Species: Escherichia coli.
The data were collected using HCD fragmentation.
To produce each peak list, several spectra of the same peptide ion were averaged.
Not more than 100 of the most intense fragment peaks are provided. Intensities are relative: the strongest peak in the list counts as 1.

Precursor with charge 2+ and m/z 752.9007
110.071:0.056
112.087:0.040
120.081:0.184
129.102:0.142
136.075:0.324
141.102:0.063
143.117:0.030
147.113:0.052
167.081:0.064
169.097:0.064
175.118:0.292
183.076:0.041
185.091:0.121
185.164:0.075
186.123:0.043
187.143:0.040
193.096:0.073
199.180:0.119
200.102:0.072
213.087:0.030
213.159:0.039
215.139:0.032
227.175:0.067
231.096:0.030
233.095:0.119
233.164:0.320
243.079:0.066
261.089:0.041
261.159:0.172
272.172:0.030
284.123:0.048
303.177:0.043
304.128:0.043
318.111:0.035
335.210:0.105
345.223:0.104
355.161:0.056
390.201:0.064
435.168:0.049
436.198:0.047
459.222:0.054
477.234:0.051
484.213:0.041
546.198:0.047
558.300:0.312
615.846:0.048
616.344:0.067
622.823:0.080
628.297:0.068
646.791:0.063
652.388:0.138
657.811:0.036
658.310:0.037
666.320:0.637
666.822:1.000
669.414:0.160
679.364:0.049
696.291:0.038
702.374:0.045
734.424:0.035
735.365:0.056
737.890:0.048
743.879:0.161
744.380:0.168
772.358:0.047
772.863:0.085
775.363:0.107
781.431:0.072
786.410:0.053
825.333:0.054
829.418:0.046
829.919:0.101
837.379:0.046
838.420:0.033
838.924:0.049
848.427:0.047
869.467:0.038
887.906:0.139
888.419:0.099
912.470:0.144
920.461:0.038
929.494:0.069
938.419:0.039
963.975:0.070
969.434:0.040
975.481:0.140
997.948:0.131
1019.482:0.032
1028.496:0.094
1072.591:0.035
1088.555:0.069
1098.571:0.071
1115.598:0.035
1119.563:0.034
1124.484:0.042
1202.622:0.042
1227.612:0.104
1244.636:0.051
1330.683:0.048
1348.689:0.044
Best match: FIESVMEPLRQR
ID confidence: 99%
Molecular formula: C66H109N19O19S
Calculated mass: 1503.7868 Da
Matched intensity: 30%
Backbone bonds with an ion: 8 of 11
Taxon: Escherichia coli
Residues whose order the peaks leave open: M6-E7, P8-R10
Fragment assignments: 175.12 = y1, 303.18 = y2, 669.41 = y5, 929.49 = y7, 1115.60 = y9, 558.30 = y9++, 1244.64 = y10, 622.82 = y10++, 679.36 = y11++, 261.16 = b2, 390.20 = b3, 477.23 = b4, 1202.62 = b10, 1330.68 = b11, 652.39 = y5-NH3, 781.43 = y6-NH3, 912.47 = y7-NH3, 1098.57 = y9-NH3, 1227.61 = y10-NH3, 459.22 = b4-H2O, 233.16 = a2, 744.38 = p-NH3++, 112.09 = immonium R-NH3, 120.08 = immonium F